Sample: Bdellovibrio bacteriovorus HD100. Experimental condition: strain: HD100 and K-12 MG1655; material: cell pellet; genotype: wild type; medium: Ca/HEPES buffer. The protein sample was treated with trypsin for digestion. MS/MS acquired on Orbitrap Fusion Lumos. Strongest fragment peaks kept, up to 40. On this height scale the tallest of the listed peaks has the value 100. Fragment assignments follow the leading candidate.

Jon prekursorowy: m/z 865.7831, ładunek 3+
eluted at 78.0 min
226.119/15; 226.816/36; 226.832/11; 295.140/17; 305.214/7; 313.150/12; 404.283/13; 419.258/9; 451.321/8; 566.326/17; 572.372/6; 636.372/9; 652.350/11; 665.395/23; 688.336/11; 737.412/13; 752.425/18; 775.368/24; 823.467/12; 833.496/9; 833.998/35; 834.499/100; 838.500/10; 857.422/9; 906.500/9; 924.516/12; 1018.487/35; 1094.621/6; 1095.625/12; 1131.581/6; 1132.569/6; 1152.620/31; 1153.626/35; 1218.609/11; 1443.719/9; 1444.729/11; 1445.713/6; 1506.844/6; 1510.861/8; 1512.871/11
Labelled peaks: {"y6": 688.34, "y7 +S": 775.37, "y10 +GSV": 1018.49, "y11 +L": 1131.58, "y12 +S": 1218.61, "y14 +PQ": 1443.72, "b1 +(+304.21)-N": 419.26, "b2 +F": 566.33, "b3 +V": 665.40, "b4 +S": 752.43, "b5 +A": 823.47, "b6 +T": 924.52, "b8 +LD": 1152.62, "y8-NH3": 857.42, "b6-H2O": 906.50, "int PQS-H2O": 295.14, "int PQS": 313.15, "whole tag": 305.21, "b8 isotope": 1153.63, "y14 isotope": 1444.73}
Call: (+304.21)-NFVSATLDPQSLGSVSGNINDR
Estimated confidence: 0.99
Theoretical neutral mass: 2594.3261 Da
Cleavages seen: 12 of 21
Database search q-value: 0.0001
Organism: Bdellovibrio bacteriovorus
Stretches of unproven order: L7-D8, P9-Q10, G13-V15, G17-R22